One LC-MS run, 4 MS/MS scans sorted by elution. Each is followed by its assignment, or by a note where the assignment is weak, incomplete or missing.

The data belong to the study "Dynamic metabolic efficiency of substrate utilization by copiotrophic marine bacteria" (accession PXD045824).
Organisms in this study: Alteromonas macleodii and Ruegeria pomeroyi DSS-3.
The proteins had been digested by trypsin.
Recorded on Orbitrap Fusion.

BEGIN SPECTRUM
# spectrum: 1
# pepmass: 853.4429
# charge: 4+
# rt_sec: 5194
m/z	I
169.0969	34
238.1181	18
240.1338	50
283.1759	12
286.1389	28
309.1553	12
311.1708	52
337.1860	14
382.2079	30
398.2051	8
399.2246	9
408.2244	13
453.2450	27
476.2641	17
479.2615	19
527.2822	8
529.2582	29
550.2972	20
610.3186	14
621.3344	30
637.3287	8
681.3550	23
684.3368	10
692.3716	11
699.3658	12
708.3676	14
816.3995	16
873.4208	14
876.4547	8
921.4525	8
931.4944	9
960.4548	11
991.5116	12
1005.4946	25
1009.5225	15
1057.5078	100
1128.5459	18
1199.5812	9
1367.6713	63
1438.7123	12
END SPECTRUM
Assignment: ADVIGATAPAAAP(+15.99)ASAAPAPAAAAAPAAAPSGPGADMVAR picked at isotope +1, 0.25; ADVIGATAPAAAPASAAP(+15.99)APAAAAAPAAAPSGPGADMVAR picked at isotope +1, 0.25; ADVIGATAPAAAPASAAPAP(+15.99)AAAAAPAAAPSGPGADMVAR picked at isotope +1, 0.25
These differ only in where the modification sits.
Interpreted peaks (top candidate): 169.0969 = internal-AP, 240.1338 = internal-APA, 286.1389 = b3, 311.1708 = internal-APAA, 337.1860 = internal-APAP, 382.2079 = internal-PAAAA, 399.2246 = b4, 408.2244 = internal-PAPAA, 453.2450 = internal-PAAAAA, 476.2641 = y4, 479.2615 = internal-PAPAAA, 527.2822 = b6, 529.2582 = y11 2+, 610.3186 = b7-H2O, 681.3550 = b8-H2O, 684.3368 = y15 2+, 699.3658 = b8, 816.3995 = y8, 873.4208 = y9, 960.4548 = y10, 991.5116 = b12-H2O, 1009.5225 = b12, 1057.5078 = y11, 1128.5459 = y12, 1199.5812 = y13, 1367.6713 = y15, 1438.7123 = y16

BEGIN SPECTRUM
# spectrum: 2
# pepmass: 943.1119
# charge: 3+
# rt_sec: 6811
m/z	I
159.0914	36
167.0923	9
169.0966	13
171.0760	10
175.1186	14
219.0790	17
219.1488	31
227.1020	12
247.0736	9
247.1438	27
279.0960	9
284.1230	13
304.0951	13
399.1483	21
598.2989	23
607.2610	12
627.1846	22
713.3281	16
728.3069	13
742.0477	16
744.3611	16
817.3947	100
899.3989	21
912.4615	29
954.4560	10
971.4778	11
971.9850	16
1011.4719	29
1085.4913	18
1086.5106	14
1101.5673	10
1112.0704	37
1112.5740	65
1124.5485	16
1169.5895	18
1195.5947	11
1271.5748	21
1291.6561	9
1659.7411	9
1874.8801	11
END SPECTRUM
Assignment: DMGWDPAIVNVNGGAIAIGHPIGASGC(+57.02)R with a sodium ion in place of a proton (+21.982 Da) (unlocalised), 0.40
Interpreted peaks: 159.0914 = W immonium, 169.0966 = internal-PA, 175.1186 = y1, 219.0790 = a2, 247.0736 = b2, 304.0951 = b3, 598.2989 = y12 2+, 607.2610 = y6, 627.1846 = b5, 817.3947 = y8, 954.4560 = y9, 1011.4719 = y10, 1124.5485 = y11, 1169.5895 = y24 2+, 1195.5947 = y12, 1291.6561 = y13-NH3

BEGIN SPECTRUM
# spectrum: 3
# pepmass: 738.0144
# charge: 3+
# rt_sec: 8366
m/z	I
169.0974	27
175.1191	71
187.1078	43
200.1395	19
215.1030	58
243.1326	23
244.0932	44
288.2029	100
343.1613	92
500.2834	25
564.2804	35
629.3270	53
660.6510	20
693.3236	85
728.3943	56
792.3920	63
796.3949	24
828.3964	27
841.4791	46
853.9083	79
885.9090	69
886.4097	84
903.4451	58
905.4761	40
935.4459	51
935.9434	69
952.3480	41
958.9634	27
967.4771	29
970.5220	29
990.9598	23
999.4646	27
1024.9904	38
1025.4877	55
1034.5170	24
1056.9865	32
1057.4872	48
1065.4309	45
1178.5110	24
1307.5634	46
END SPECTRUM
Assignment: VDQVDDEELLELVEM(+15.99)EIR and a sodium ion in place of a proton (+21.982 Da), position not fixed by the fragments, 0.90
Interpreted peaks: 175.1191 = y1, 187.1078 = a2, 215.1030 = b2, 243.1326 = internal-LE, 244.0932 = internal-DQ, 288.2029 = y2, 343.1613 = b3, 500.2834 = y4-CH4SO, 564.2804 = y4, 629.3270 = y5-CH4SO, 693.3236 = y5, 728.3943 = y6-CH4SO, 792.3920 = y6, 796.3949 = y13-CH4SO 2+, 828.3964 = y13 2+, 841.4791 = y7-CH4SO, 853.9083 = y14-CH4SO 2+, 885.9090 = y14 2+, 886.4097 = y14 2+ iso1, 903.4451 = y15-CH4SO 2+, 905.4761 = y7, 935.4459 = y15 2+, 935.9434 = y15 2+ iso1, 952.3480 = b8, 967.4771 = y16-CH4SO 2+, 970.5220 = y8-CH4SO, 990.9598 = y16-NH3 2+, 999.4646 = y16 2+, 1024.9904 = y17-CH4SO 2+, 1025.4877 = y17-CH4SO 2+ iso1, 1034.5170 = y8, 1056.9865 = y17 2+, 1057.4872 = y17 2+ iso1, 1065.4309 = b9, 1178.5110 = b10, 1307.5634 = b11

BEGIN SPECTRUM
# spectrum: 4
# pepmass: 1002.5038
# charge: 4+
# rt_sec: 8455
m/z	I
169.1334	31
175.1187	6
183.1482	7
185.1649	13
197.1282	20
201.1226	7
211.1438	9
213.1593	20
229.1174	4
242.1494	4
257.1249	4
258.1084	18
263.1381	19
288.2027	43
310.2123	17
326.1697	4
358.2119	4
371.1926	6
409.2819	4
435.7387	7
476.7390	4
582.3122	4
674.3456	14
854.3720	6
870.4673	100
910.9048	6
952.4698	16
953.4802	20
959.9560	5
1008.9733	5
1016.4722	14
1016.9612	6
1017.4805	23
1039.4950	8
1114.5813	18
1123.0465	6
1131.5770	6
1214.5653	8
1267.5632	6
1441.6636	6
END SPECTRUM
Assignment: VLPVPMM(+15.99)NIINGGEHADNPIDIQEFMIMPVAAEDIR picked at isotope +1, 0.40; VLPVPM(+15.99)MNIINGGEHADNPIDIQEFMIMPVAAEDIR picked at isotope +1, 0.35
These differ only in where the modification sits.
Interpreted peaks (top candidate): 169.1334 = internal-PV-CO, 175.1187 = y1, 183.1482 = internal-LP-CO, 185.1649 = a2, 197.1282 = internal-PV, 201.1226 = internal-ID-CO, 211.1438 = internal-LP, 213.1593 = b2, 229.1174 = internal-ID, 242.1494 = internal-IQ, 258.1084 = internal-QE, 288.2027 = y2, 310.2123 = b3, 326.1697 = internal-PID, 371.1926 = internal-IQE, 409.2819 = b4, 435.7387 = y8 2+, 674.3456 = y6, 870.4673 = y8, 959.9560 = b18 2+, 1114.5813 = y10, 1441.6636 = y26 2+